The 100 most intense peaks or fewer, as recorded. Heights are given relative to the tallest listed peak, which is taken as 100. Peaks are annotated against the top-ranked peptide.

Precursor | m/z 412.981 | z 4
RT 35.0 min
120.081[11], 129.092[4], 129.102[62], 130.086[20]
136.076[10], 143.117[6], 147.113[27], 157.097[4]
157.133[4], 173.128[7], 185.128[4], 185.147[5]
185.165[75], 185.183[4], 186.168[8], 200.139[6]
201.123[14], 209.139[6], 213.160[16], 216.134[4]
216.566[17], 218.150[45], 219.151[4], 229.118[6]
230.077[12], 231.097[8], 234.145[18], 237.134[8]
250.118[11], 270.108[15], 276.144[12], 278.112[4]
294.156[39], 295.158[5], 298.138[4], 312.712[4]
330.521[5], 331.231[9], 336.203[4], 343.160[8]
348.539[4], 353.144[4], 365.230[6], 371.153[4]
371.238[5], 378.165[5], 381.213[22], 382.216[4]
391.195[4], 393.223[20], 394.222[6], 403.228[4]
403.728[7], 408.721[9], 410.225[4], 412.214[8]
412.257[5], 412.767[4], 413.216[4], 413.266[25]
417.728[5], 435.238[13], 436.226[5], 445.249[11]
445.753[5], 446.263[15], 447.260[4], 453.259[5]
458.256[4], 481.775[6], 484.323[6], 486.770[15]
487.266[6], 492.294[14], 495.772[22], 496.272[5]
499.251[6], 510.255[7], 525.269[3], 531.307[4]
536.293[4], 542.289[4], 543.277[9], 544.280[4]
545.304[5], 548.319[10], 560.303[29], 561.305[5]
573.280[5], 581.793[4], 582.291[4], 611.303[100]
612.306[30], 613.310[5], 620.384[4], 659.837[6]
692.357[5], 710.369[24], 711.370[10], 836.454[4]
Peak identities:
147.113,y1+
218.150,y2+
331.231,y3+
446.263,y4+
560.303,y5+
157.097,b2+
294.156,b3+
393.223,b4+
492.294,b5+
620.384,b6+
445.249,b9++
495.772,b10++
545.304,b11++
659.837,b13++
130.086,y1-NH3+
200.139,y2-H2O+
201.123,y2-NH3+
542.289,y5-H2O+
543.277,y5-NH3+
276.144,b3-H2O+
486.770,b10-H2O++
536.293,b11-H2O++
129.102,a2+
365.230,a4+
408.721,prec-NH3++++
270.108,int PGD
336.203,int VHV
343.160,int NDI
371.153,int PGDT
219.151,y2+ M+1
295.158,b3+ M+1
445.753,b9++ M+1
496.272,b10++ M+1
544.280,y5-NH3+ M+1
561.305,y5+ M+1
Sequences that fit:
#1 GVHVVKPGDTVNDIAK	very strong
Chemical formula: C72H121N21O23
Calculated monoisotopic mass: 1647.8944 Da
Bond coverage: 12 of 15
Source protein: Immunoglobulin G-binding protein A (spa, P38507)
Position in protein: 413-428
Species: Staphylococcus aureus
Neutral mass: 1647.895 Da

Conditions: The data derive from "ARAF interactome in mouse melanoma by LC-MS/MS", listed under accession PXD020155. organism=Mus musculus. Sample conditions: strain: NRAS-mutated mouse melanoma cells; material: cultured melanoma cells; medium: HAM F-12 with 10% fetal bovine serum; extract: anti-ARAF immunoprecipitation, on-bead tryptic digest. Digestion was done with trypsin. Setup: Q Exactive HF-X, HCD.